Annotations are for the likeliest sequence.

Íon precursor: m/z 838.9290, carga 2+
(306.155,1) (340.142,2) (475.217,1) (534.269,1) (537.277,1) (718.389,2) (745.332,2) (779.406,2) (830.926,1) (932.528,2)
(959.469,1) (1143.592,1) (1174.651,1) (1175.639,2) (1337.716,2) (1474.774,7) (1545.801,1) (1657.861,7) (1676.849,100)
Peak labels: 1676.85 [parent], 1474.77 [y11], 340.14 [b3], 718.39 [y6], 745.33 [b6], 932.53 [y7], 1337.72 [y10], 306.16 [y2], 1545.80 [y12], 1143.59 [b9], 534.27 [y4], 1174.65 [y9], 959.47 [b7]
Putative IDs:
  MAHYLEK[hydroxyisobutyryl]ALLDMR: 90%
Modifications: hydroxyisobutyrylation on K7 | Formula: C74H121N19O21S2 | Mass error: +0.5 ppm | Backbone bonds with an ion: 8 of 12 | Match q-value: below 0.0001 | Protein match: Carnitine O-acetyltransferase (Crat, P47934) | Location: 603-615 | Observed mass: 1675.843 Da | Stretches of unproven order: L5-E6, A8-L9, L10-D11, M12-R13

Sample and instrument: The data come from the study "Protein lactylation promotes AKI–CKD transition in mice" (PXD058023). The sample was obtained from Mus musculus. Sample details: material: kidney. enzyme=trypsin. Spectra from timsTOF Pro. Processing: isotope clusters collapsed and converted to charge 1; other peaks left as measured.